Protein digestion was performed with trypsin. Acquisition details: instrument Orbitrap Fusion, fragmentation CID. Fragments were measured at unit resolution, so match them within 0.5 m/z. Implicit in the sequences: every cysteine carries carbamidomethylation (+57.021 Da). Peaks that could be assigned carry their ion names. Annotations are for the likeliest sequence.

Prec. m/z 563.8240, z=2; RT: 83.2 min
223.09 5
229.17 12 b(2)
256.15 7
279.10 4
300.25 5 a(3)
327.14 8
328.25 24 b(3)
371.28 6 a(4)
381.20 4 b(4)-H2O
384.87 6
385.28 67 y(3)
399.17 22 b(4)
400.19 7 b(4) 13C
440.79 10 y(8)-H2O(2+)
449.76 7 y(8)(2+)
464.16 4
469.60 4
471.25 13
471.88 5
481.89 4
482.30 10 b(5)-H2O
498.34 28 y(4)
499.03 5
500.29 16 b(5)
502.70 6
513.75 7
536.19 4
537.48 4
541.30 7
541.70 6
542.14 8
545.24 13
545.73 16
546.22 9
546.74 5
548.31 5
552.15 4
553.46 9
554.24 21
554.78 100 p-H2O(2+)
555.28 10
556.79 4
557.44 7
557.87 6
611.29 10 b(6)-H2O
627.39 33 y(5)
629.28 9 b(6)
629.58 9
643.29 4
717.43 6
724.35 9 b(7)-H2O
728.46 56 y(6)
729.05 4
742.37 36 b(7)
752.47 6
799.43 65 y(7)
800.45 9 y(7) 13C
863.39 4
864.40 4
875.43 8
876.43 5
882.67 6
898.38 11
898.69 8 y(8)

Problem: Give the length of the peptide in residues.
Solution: Its length is 10 residues.

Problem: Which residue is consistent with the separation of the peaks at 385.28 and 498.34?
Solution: The gap comes to 113.06. The residue that fits is leucine or isoleucine (L/I), residue mass 113.08.

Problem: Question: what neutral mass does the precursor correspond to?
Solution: 1125.633 Da [(m/z − 1.00728) × 2].

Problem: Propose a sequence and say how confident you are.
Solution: LDVATELPLR (99%)

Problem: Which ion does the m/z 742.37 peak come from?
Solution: The peak at m/z 742.37 is the ion b(7), which here means the first 7 residues (LDVATEL), charge 1+.

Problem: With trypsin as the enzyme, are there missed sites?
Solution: The peptide contains none.